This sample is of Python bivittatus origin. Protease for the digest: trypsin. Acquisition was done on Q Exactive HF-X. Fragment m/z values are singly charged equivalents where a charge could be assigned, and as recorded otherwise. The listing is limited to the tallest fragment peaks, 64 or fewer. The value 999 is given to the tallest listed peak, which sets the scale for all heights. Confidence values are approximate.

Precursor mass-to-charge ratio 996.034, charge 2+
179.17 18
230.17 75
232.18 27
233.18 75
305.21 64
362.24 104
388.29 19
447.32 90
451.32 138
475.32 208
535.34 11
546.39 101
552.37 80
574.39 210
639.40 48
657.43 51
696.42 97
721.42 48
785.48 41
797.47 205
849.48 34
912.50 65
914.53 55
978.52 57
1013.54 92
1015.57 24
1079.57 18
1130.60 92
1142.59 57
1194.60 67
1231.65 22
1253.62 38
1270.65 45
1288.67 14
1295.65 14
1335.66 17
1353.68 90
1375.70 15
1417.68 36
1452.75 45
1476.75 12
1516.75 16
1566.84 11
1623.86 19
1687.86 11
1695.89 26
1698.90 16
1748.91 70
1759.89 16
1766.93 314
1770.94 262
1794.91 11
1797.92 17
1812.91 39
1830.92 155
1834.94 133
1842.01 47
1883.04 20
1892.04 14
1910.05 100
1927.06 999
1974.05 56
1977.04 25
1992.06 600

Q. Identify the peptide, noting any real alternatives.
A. [+304.2071]-GIVM[+15.9949]QETDTGSTK[+304.2071]
Certainty: 0.99

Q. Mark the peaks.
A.
mz,ion
305.21,intact tag
362.24,b1
447.32,a2
451.32,y1
475.32,b2
535.34,y2-NH3
546.39,a3
552.37,y2
574.39,b3
639.40,y3
657.43,b4-CH4SO
696.42,y4
721.42,b4
785.48,b5-CH4SO
797.47,y5
849.48,b5
912.50,y6
914.53,b6-CH4SO
978.52,b6
1013.54,y7
1015.57,b7-CH4SO
1079.57,b7
1130.60,b8-CH4SO
1142.59,y8
1194.60,b8
1231.65,b9-CH4SO
1253.62,y9-NH3
1270.65,y9
1288.67,b10-CH4SO
1295.65,b9
1353.68,y10-CH4SO
1375.70,b11-CH4SO
1417.68,y10
1452.75,y11-CH4SO
1476.75,b12-CH4SO
1516.75,y11